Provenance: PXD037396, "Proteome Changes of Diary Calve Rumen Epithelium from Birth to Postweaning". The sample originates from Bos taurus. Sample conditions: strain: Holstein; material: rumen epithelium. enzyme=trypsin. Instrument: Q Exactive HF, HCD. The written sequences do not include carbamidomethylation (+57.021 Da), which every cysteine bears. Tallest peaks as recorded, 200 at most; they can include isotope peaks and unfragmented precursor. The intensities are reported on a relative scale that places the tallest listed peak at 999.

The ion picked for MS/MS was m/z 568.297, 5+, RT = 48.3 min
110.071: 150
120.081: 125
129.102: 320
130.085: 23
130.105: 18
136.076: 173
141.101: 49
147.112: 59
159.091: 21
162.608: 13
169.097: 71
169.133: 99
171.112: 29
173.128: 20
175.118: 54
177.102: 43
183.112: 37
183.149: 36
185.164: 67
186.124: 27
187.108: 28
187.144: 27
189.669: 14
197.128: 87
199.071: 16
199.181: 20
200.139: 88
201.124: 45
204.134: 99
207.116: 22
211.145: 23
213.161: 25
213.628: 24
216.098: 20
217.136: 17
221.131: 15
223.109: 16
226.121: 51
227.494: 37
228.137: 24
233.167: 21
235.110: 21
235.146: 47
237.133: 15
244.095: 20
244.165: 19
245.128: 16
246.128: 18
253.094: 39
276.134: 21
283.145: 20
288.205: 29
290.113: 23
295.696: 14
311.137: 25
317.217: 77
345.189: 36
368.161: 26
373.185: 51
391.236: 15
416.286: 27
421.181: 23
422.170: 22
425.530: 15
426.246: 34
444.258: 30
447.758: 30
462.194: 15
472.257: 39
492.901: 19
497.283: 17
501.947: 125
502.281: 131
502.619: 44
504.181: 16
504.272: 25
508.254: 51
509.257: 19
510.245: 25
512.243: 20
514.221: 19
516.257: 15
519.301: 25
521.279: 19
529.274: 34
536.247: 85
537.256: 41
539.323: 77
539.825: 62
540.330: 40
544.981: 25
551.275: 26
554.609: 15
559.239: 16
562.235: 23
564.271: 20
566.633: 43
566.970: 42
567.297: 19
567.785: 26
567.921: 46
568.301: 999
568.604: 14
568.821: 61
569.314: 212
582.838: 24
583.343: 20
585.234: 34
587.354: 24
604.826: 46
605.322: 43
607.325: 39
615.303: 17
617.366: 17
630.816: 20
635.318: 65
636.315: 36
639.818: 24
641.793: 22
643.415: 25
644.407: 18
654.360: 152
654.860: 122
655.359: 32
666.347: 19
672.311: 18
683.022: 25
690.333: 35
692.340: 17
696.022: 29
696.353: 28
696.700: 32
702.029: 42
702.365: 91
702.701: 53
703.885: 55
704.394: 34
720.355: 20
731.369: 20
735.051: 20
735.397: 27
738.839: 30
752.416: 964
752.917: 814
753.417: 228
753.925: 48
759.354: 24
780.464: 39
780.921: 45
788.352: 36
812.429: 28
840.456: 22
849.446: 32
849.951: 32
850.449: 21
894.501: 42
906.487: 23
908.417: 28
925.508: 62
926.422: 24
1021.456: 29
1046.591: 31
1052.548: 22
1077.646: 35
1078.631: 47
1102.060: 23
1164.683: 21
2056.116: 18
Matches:
#1 VPAGFYVGSYVHGAMHSPSLHNLVLGK (confident, 99%)
Chemical formula: C131H197N35O34S | Calculated mass: 2836.4483 Da | Protein's organism: Bos taurus | Neutral mass: 2836.449 Da | Residues the ladder does not order: V1-P2, A3-F5, S9-V11, A14-H16, P18-L20, N22-L23
Ion assignments: [(147.11, "y1"), (204.13, "y2"), (317.22, "y3"), (416.29, "y4"), (643.42, "y6"), (780.46, "y7"), (1077.65, "y10"), (539.32, "y10++"), (1164.68, "y11"), (582.84, "y11++"), (752.42, "y14++"), (501.95, "y14+++"), (780.92, "y15++"), (849.45, "y16++"), (566.63, "y16+++"), (683.02, "y19+++"), (1052.55, "y20++"), (702.03, "y20+++"), (1102.06, "y21++"), (735.05, "y21+++"), (197.13, "b2"), (472.26, "b5"), (635.32, "b6"), (129.10, "y1-H2O"), (130.09, "y1-NH3"), (186.12, "y2-H2O"), (187.11, "y2-NH3"), (840.46, "y16-H2O++"), (169.13, "a2"), (444.26, "a5"), (607.33, "a6"), (141.10, "internal PA-CO"), (169.10, "internal PA"), (171.11, "internal LG"), (173.13, "internal SL-CO"), (183.11, "internal SL-H2O"), (185.16, "internal LV-CO"), (201.12, "internal SL"), (213.16, "internal LV"), (237.13, "internal VH"), (276.13, "internal AGF"), (283.15, "internal FY-CO"), (311.14, "internal FY"), (368.16, "internal GFY"), (373.19, "internal PAGF"), (536.25, "internal PAGFY"), (110.07, "H immonium"), (120.08, "F immonium"), (136.08, "Y immonium"), (130.11, "y1-H2O isotope"), (502.28, "y14+++ isotope"), (502.62, "y14+++ 2nd isotope"), (539.83, "y10++ isotope"), (540.33, "y10++ 2nd isotope"), (566.97, "y16+++ isotope"), (583.34, "y11++ isotope"), (702.37, "y20+++ isotope"), (702.70, "y20+++ 2nd isotope"), (752.92, "y14++ isotope"), (753.42, "y14++ 2nd isotope"), (753.93, "y14++ 3rd isotope"), (849.95, "y16++ isotope"), (850.45, "y16++ 2nd isotope")]